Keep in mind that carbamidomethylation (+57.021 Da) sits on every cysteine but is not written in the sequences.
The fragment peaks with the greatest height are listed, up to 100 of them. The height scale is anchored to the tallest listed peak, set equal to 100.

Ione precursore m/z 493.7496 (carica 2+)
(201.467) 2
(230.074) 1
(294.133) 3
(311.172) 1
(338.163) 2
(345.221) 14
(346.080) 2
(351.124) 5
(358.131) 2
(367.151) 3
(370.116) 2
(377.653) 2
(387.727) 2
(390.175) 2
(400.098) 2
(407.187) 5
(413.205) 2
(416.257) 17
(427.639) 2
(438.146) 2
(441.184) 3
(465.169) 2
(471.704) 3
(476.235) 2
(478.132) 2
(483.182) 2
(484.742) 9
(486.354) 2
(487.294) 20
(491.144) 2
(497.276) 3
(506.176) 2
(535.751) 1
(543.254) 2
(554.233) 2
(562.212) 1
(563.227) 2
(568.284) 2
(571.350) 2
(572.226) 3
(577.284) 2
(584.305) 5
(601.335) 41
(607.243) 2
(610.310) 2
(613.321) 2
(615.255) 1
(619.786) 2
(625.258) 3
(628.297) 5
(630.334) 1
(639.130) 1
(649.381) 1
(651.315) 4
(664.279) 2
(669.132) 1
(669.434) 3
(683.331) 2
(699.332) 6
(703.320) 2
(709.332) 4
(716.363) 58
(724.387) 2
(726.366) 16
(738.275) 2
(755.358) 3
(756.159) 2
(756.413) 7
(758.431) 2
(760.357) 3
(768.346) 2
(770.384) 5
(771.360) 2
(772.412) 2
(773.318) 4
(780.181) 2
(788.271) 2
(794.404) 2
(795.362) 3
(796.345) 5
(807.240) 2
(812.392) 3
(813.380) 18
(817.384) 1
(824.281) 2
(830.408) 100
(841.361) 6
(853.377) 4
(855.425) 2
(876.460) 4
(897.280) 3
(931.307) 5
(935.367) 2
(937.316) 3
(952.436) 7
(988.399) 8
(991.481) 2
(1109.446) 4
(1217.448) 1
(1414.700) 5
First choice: GVNDNAALGR
Estimated probability: 0.99
Modified residues: none; Termini: one end was not made by the enzyme; Residues the ladder does not order: G1-V2, G9-R10
Annotation: 230.074 is internal ND; 345.221 is y3; 407.187 is y8-NH3(2+); 416.257 is y4; 483.182 is b5-NH3; 484.742 is prec-H2O(2+); 487.294 is y5; 584.305 is y6-NH3; 601.335 is y6; 625.258 is b7-NH3; 699.332 is y7-NH3; 716.363 is y7; 755.358 is b8; 795.362 is b9-NH3; 813.380 is y8-NH3; 830.408 is y8

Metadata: The sample under study is from Periconia digitata. The sample: strain: Y3 (CNCM I-4278); material: mycelium. Cleaved with trypsin. Instrument = timsTOF Pro.